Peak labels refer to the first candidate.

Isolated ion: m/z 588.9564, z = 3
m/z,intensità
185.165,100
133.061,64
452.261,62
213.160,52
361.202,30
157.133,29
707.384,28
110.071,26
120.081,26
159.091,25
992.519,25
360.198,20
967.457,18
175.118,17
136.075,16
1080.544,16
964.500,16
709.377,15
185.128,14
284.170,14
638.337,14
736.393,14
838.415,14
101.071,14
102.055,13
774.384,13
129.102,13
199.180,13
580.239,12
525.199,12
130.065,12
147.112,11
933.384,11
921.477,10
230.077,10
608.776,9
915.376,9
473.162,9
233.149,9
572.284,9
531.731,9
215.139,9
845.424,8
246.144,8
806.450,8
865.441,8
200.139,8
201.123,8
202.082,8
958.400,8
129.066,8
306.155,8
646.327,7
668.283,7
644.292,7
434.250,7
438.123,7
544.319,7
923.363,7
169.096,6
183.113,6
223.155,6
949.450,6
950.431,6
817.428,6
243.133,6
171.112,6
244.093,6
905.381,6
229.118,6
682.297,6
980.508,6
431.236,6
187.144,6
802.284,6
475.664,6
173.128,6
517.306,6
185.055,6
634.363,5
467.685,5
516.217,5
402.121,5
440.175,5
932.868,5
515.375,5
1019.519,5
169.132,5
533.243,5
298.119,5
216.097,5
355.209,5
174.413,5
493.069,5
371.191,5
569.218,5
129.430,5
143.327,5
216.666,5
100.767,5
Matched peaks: {"147.112": "y1+ +K", "284.170": "y2+ +H", "355.209": "y3+ +A", "452.261": "y4+ +P", "638.337": "y5+ +W", "709.377": "y6+ +A", "838.415": "y7+ +E", "967.457": "y8+ +E", "1080.544": "y9+ +I", "213.160": "b2+ +VL", "129.102": "y1-H2O+", "434.250": "y4-H2O+", "949.450": "y8-H2O+", "950.431": "y8-NH3+", "668.283": "b7-NH3+", "185.165": "a2+", "244.093": "internal DGA", "306.155": "internal PAH", "402.121": "internal NDDG", "102.055": "immonium E", "110.071": "immonium H", "159.091": "immonium W"}
Call: VLNDDGAIEEAWPAHK
Match confidence: secure
Alternative assignments: none found
Modifications: none; Theoretical neutral mass: 1763.8479 Da; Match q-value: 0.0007; Order not fixed by the main ion series: V1-L2, N3-A7
Apparently also in the isolation window: AIADVYLANAR (2+), giving y1+ 175.118, b2+ 185.128, y3+ 360.198, b4+ 371.191, y4+ 431.236, y5+ 544.319, y6+ 707.384, y7+ 806.450, y8+ 921.477

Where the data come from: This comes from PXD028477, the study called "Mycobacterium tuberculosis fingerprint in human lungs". The study's record names Homo sapiens and Mycobacterium tuberculosis H37Rv. Conditions of this sample: material: exhaled breath condensate; extract: total protein, trypsin digest. Digested with trypsin. Source instrument: Q Exactive HF-X.